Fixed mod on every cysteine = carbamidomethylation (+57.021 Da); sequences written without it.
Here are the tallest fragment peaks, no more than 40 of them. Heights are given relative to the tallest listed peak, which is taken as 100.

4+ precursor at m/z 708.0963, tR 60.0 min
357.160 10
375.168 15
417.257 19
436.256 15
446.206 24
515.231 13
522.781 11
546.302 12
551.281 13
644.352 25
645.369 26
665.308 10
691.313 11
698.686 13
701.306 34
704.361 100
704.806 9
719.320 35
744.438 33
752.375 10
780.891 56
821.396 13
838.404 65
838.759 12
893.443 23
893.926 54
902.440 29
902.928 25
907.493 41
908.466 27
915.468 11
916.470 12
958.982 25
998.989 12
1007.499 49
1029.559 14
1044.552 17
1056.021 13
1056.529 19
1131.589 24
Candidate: CTLAWSPPLQDGGSDISHYVVEK[+114.0429]R, 0.99
Modifications: a diglycine remnant of ubiquitin on K23 | Chemical formula: C123H189N35O40S | Precursor mass error: +0.3 ppm | Intensity explained: 80% | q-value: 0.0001 | From protein: Titin (Ttn, A2ASS6) | Residues: 25525-25548 | Taxon: Mus musculus | Precursor neutral mass: 2828.356 Da | Order taken from the database: C1-L3, W5-S6, G13-I16, K23-R24
Assigned peaks:
357.160 10 b3-H2O
375.168 15 b3
417.257 19 y2
436.256 15 int PPLQ
446.206 24 b4
515.231 13 unassigned
522.781 11 y7(2+)
546.302 12 y3
551.281 13 int PPLQD
644.352 25 unassigned
645.369 26 y4
665.308 10 unassigned
691.313 11 unassigned
698.686 13 unassigned
701.306 34 b6-H2O
704.361 100 y18(3+)
704.806 9 unassigned
719.320 35 b6
744.438 33 y5
752.375 10 y12(2+)
780.891 56 y13(2+)
821.396 13 unassigned
838.404 65 y14(2+)
838.759 12 unassigned
893.443 23 y15-H2O(2+)
893.926 54 y15-NH3(2+)
902.440 29 y15(2+)
902.928 25 unassigned
907.493 41 y6
908.466 27 unassigned
915.468 11 unassigned
916.470 12 unassigned
958.982 25 y16(2+)
998.989 12 y17-NH3(2+)
1007.499 49 y17(2+)
1029.559 14 unassigned
1044.552 17 y7
1056.021 13 y18(2+)
1056.529 19 y18(2+) isotope
1131.589 24 y8

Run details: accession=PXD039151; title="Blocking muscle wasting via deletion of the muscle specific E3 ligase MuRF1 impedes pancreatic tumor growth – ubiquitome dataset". The sample comes from Mus musculus. Proteolysis: trypsin. The spectra come from Orbitrap Fusion Lumos, and fragmentation was by HCD.